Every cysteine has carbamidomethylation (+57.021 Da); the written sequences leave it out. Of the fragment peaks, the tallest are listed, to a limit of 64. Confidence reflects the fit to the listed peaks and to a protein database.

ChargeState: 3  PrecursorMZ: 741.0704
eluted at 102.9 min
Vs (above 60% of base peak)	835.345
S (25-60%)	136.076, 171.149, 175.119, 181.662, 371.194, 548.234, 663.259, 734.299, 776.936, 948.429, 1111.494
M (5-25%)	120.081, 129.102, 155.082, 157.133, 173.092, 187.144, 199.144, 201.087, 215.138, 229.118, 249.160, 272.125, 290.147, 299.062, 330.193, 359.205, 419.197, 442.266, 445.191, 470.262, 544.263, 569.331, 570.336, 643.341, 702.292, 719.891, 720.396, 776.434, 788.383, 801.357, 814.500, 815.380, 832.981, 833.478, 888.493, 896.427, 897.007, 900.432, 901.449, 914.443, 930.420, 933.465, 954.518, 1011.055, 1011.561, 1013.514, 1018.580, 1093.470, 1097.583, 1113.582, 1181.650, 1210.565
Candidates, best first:
1. AELDQLIANRPVIAAEINDR - 99%
PTMs: none
Calculated monoisotopic mass: 2220.1862 Da
Error: +1.4 ppm
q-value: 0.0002
Protein match: Transcription elongation factor GreA (greA, P9WMT9)
Species: Mycobacterium tuberculosis
Neutral mass: 2220.189 Da
Peak identities:
y1: 175.119
y2: 290.147
y7: 788.383
y10: 1097.583
y13++: 719.891
y14++: 776.434
y15++: 832.981
y16++: 897.007
y17++: 954.518
y18++: 1011.055
b2: 201.087
y16-NH3++: 888.493
a2: 173.092
y13++ M+1: 720.396
y14++ M+1: 776.936
y15++ M+1: 833.478
y18++ M+1: 1011.561
Likely interfering peptide: VVDGVVSDEIVYLTADEEDR, 3+, precursor 741.70. Ions: b2 199.144, b4 371.194, b5 470.262, y4 548.234, b6 569.331, y5 663.259, y6 734.299, y7 835.345, b9 900.432, y8 948.429, b10 1013.514, y9 1111.494, y10 1210.565

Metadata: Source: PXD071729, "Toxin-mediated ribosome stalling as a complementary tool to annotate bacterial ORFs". Sample origin: Mycobacterium tuberculosis H37Rv. Enzyme used for proteolysis: trypsin. Tandem mass spectra were obtained on Orbitrap Eclipse.